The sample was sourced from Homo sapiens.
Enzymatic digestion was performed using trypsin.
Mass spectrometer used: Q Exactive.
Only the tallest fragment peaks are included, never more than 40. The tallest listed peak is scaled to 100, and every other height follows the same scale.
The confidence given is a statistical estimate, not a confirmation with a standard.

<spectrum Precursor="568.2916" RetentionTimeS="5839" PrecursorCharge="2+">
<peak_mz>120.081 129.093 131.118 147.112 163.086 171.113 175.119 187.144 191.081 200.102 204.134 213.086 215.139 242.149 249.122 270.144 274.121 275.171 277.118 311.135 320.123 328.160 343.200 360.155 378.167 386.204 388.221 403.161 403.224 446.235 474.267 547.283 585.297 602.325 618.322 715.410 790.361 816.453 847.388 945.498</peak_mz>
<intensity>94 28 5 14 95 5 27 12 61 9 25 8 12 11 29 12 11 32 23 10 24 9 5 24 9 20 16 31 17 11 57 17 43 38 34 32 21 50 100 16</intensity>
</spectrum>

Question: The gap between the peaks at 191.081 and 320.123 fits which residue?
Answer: They sit 129.042 apart, and that matches glutamate (E) (residue mass 129.043).

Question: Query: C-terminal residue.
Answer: K = lysine.

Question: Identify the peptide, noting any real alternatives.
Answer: [Carbamyl]-FETLQAQAGK
Posterior probability: 85%
Next best: something else (prob. 15%)

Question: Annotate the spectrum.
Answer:
y1: 147.11
y2: 204.13
y3: 275.17
y5: 474.27
y6: 602.33
y7: 715.41
y8: 816.45
y9: 945.50
b1: 191.08
b2: 320.12
y4-NH3: 386.20
y6-NH3: 585.30
b3-H2O: 403.16
a1: 163.09
int TL-CO: 187.14
int QA: 200.10
int TL: 215.14
int LQ: 242.15
int QAQ: 328.16
int TLQ: 343.20
immonium F: 120.08

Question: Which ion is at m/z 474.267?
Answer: m/z 474.267 is y5: the last 5 residues (AQAGK), charge 1+.